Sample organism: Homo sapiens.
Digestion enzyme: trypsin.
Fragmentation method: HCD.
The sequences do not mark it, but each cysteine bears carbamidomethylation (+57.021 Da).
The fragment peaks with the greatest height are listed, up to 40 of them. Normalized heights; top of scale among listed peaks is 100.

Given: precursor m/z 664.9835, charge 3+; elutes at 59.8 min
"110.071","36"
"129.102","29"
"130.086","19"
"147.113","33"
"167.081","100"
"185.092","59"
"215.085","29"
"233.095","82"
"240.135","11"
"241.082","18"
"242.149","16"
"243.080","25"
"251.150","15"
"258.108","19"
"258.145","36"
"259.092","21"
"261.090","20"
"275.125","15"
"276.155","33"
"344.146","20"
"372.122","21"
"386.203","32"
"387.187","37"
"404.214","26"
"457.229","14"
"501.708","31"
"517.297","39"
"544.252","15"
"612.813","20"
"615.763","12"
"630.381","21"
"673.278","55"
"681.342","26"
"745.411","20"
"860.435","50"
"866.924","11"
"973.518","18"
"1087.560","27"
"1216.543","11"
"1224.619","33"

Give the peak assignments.
110.071 -> imm. H; 129.102 -> y1-H2O; 130.086 -> y1-NH3; 147.113 -> y1; 233.095 -> a2; 241.082 -> internal EE-H2O; 242.149 -> internal LQ; 243.080 -> b2-H2O; 251.150 -> internal LH; 258.108 -> internal QE; 258.145 -> y2-H2O; 259.092 -> internal EE; 261.090 -> b2; 275.125 -> internal HH; 276.155 -> y2; 344.146 -> internal IDD; 372.122 -> b3-H2O; 386.203 -> y3-H2O; 387.187 -> y3-NH3; 404.214 -> y3; 457.229 -> internal IDDL; 501.708 -> b8-H2O++; 517.297 -> y4; 612.813 -> y10++; 615.763 -> b10-H2O++; 630.381 -> y5; 673.278 -> b11-H2O++; 681.342 -> y11++; 745.411 -> y6; 860.435 -> y7; 866.924 -> y14++; 973.518 -> y8; 1087.560 -> y9; 1224.619 -> y10

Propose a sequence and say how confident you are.
EMEELHHNIDDLLQEK (secure, 99%)

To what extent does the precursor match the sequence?
The calculated m/z is 664.9826, so the error is +1.4 ppm.

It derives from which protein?
Centriolin (CNTRL, Q7Z7A1), residues 1355 to 1370.

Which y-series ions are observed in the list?
y1, y2, y3, y4, y5, y6, y7, y8, y9, y10, y11 and y14.